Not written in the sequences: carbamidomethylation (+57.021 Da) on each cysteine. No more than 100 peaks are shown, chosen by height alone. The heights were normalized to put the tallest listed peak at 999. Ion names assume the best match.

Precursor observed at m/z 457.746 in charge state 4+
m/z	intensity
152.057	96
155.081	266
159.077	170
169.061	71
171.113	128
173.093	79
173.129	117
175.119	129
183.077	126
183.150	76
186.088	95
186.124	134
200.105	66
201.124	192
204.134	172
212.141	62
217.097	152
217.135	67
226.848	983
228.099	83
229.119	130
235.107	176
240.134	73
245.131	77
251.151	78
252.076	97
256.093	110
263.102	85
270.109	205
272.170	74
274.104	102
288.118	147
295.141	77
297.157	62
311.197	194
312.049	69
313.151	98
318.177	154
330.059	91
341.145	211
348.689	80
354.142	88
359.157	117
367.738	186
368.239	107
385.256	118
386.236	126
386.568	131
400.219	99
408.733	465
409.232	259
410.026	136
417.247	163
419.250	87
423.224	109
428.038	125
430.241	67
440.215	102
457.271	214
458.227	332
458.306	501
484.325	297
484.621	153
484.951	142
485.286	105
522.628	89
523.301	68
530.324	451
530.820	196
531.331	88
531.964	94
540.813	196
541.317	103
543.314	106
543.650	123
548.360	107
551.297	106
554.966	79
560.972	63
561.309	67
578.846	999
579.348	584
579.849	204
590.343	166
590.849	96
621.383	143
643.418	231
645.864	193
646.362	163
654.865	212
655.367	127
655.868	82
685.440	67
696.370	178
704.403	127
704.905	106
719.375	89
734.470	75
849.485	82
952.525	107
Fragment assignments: 204.134 -> y2+ +GK | 318.177 -> y3+ +N | 417.247 -> y4+ +V | 530.324 -> y5+ +I | 643.418 -> y6+ +L | 419.250 -> y8++ +GH | 952.525 -> y9+ +D | 540.813 -> y10++ +K | 590.343 -> y11++ +V | 654.865 -> y12++ +E | 704.403 -> y13++ +V | 522.628 -> y15+++ +GT | 560.972 -> y16+++ +D | 263.102 -> b2+ +FD | 186.124 -> y2-H2O+ | 400.219 -> y4-NH3+ | 645.864 -> y12-H2O++ | 235.107 -> a2+ | 256.093 -> internal DGT-H2O | 274.104 -> internal DGT | 531.331 -> y5+ M+1 | 541.317 -> y10++ M+1 | 561.309 -> y16+++ M+1 | 590.849 -> y11++ M+1 | 646.362 -> y12-H2O++ M+1 | 655.367 -> y12++ M+1 | 655.868 -> y12++ M+2 | 704.905 -> y13++ M+1
Candidates:
  FDGTVEVKDGHLIVNGK: 99%
Modifications: none; Elemental formula: C81H130N22O26; Theoretical neutral mass: 1826.9527 Da; Matched intensity: 25%; Cleavages seen: 13 of 16; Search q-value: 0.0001; Species: Escherichia coli; Neutral mass: 1826.955 Da; Residues the ladder does not order: G3-T4, G10-H11, G16-K17
Looks chimeric with: EASAQGKPPLDIHVLPR [z=4] - 175.119 -> y1+ | 272.170 -> y2+ | 288.118 -> b3+ | 359.157 -> b4+ | 385.256 -> y3+ | 484.325 -> y4+ | 621.383 -> y5+ | 734.470 -> y6+

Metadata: Sample: Escherichia coli. Cells were lysed in guanidinium buffer, proteins precipitated on filter plates and digested with trypsin, and phosphopeptides enriched with Fe-NTA beads. Experimental condition: material: cells. Digestion was done with trypsin. The fragments were produced by HCD.